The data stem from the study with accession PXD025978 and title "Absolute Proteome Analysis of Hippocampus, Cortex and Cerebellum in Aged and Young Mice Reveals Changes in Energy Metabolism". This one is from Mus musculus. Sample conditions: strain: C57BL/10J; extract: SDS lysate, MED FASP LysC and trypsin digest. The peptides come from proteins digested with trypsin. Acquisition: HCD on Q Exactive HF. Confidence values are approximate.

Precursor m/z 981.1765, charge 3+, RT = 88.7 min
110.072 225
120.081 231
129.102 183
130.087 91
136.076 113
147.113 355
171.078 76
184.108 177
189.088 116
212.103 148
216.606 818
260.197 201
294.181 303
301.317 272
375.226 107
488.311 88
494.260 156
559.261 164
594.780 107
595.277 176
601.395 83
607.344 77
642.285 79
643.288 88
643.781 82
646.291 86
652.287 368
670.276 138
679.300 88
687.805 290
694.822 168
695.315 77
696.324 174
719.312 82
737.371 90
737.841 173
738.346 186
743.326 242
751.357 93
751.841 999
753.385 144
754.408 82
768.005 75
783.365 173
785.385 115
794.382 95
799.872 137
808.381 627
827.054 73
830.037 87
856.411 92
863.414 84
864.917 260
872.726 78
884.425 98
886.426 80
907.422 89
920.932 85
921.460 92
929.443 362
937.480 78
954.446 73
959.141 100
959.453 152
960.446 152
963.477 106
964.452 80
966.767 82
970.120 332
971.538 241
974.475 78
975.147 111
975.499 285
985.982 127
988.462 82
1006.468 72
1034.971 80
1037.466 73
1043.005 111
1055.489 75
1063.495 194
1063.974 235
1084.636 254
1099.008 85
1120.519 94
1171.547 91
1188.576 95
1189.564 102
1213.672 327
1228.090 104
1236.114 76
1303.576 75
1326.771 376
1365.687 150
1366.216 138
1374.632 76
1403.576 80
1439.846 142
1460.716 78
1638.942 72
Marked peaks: imm(H) (110.07); y1-H2O (129.10); y1-NH3 (130.09); y1 (147.11); a2 (184.11); b2 (212.10); y2 (260.20); y3 (375.23); y4 (488.31); b11 2+ (559.26); b12 2+ (594.78); y5 (601.40); y10 2+ (607.34); b13-H2O 2+ (643.29); b13-NH3 2+ (643.78); b13 2+ (652.29); b14-NH3 2+ (679.30); b14 2+ (687.81); b7 (737.37); b15-NH3 2+ (743.33); b15 2+ (751.84); b8 (794.38); b16-NH3 2+ (799.87); b16 2+ (808.38); b17-NH3 2+ (856.41); b17 2+ (864.92); b18-NH3 2+ (920.93); b18 2+ (929.44); y8 (971.54); p-NH3 3+ (975.50); b19 2+ (985.98); b10 (988.46); b20 2+ (1043.01); y9 (1084.64); b12-NH3 (1171.55); y10 (1213.67); b13 (1303.58); y11 (1326.77); y25 2+ (1365.69); b14 (1374.63); y12 (1439.85); y14 (1638.94)
Top hit: NPPSARNGGHEADAQILELNQQLLDLK
Est. probability: 99%
Mods: none
Chemical formula: C125H205N39O43
Error: +0.8 ppm
Matched intensity: 52%
Bonds covered: 19 of 26
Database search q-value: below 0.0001
Taxon: Mus musculus
Order taken from the database: N1-P2, P3-N7, G9-H10